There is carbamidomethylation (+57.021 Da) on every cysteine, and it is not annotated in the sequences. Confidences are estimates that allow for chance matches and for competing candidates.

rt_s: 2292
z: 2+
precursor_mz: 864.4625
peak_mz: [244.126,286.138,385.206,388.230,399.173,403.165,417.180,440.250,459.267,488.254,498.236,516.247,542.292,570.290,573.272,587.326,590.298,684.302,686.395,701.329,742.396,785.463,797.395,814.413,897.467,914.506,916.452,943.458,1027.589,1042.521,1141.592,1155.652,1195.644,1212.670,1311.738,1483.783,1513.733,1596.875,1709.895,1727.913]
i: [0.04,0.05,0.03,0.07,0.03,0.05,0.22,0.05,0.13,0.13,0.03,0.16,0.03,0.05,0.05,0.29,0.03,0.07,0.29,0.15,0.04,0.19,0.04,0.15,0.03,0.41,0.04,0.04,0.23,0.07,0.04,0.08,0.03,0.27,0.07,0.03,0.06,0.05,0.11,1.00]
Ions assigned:
286.138 int. LGD
385.206 int. LGDV
388.230 y3
399.173 b4-H2O
417.180 b4
459.267 y4
488.254 a5
498.236 b5-H2O
516.247 b5
573.272 b6
587.326 y5
684.302 b7-NH3
686.395 y6
701.329 b7
742.396 y14(2+)
785.463 y7
814.413 b8
914.506 y8
943.458 b9
1027.589 y9
1042.521 b10
1141.592 b11
1155.652 y10
1195.644 y11-NH3
1212.670 y11
1311.738 y12
1483.783 y14
1596.875 y15
1727.913 precursor
Candidate sequences:
1. MLGDVGQIEVVQANVR (high, 99%)
PTMs: none
Theoretical neutral mass: 1726.9036 Da
Share of listed intensity explained: 89%
Bonds covered: 12 of 15
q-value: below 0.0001
Protein: NADH-ubiquinone oxidoreductase subunit (CCNA_03718, A0A0H3CCA7)
Position in protein: 44-59
Precursor neutral mass: 1726.910 Da
Order not fixed by the main ion series: G3-D4, N14-R16

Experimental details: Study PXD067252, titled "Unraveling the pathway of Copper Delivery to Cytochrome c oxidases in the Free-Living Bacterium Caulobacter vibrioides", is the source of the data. The sample originates from Caulobacter vibrioides NA1000. The study examines how Caulobacter vibrioides delivers copper to its aa3-type and cbb3-type cytochrome c oxidases, including the roles of the FixI ATPase, the PccA chaperone, CtaG and the outer membrane receptor TccA. Label-free proteomics compared whole-cell proteomes of wild type and Cu-trafficking or oxidase mutants, and of cells grown aerobically or microaerobically in PYE medium. Sample conditions: strain: NA1000; material: whole cells. For digestion, trypsin was used. The mass spectrometer used for acquisition was timsTOF Pro.